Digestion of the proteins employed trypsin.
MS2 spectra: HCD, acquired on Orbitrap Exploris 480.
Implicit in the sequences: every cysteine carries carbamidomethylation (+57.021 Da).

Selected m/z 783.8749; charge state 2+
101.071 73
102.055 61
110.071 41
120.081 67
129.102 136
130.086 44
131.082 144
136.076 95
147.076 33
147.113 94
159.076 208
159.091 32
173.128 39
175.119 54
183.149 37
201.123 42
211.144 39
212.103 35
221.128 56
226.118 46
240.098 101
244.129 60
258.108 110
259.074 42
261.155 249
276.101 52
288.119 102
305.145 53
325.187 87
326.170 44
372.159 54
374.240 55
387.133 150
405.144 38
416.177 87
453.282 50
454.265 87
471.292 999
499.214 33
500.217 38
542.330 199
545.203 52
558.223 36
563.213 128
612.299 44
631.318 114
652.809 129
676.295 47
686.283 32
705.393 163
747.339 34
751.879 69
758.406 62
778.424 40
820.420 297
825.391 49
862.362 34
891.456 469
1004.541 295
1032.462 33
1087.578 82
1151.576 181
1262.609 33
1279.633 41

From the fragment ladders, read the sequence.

The precursor has m/z 783.8749 and charge 2+, which gives a neutral mass of 1565.735 Da.

In the y series, reading runs from the C-terminus and begins at water plus a proton (19.018):
y1 147.113: +128.095 = K
y2 261.155: +114.042 = N
y3 374.240: +113.085 = L/I
y4 471.292: +97.052 = P
y5 542.330: +71.038 = A
y6 705.393: +163.063 = Y
y7 820.420: +115.027 = D
y8 891.456: +71.036 = A
y9 1004.541: +113.085 = L/I
y10 1151.576: +147.035 = M(+15.99)
y11 1279.633: +128.057 = Q
End of the y ladder to MH+: 287.11 = maybe T + W; order not shown

The b ladder begins at 1.007 (a proton) and is read from the N-terminus:
b2 159.076: +158.069 = maybe A + S, or G + T; order not shown
b3 288.119: +129.043 = E
b4 416.177: +128.058 = Q
b5 563.213: +147.036 = M(+15.99)
b6 676.295: +113.082 = L/I
b7 747.339: +71.044 = A
b8 862.362: +115.023 = D

That gives (158.069 Da)EQM[Oxidation]LADYAPLNK; these steps do not settle the rest. Each L may be isoleucine.

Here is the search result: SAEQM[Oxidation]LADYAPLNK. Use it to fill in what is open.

SA weighs 158.069, for the gap of 158.069.
Whole peptide: calculated 1565.740 Da, measured 1565.735.

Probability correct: 99%
Peak identities:
471.292	y4
891.456	y8
820.420	y7
1004.541	y9
261.155	y2
159.076	b2
542.330	y5
1151.576	y10
705.393	y6
387.133	int EQM[Oxidation]-H2O
131.082	a2
129.102	y1-H2O
563.213	b5
631.318	y11-H2O 2+
258.108	int EQ
288.119	b3
240.098	int EQ-H2O
136.076	Y immonium
147.113	y1
416.177	b4
454.265	y4-NH3
325.187	int PLN
1087.578	y10-CH4SO
101.071	Q immonium
751.879	precursor-CH4SO 2+
102.055	E immonium
244.129	y2-NH3
374.240	y3
545.203	b5-H2O
276.101	int QM[Oxidation]
453.282	y4-H2O
676.295	b6
612.299	b6-CH4SO
130.086	y1-NH3
1279.633	y11
211.144	int PL
405.144	int EQM[Oxidation]
183.149	int PL-CO
862.362	b8
747.339	b7
499.214	b5-CH4SO
1262.609	y11-NH3
1032.462	b10-CH4SO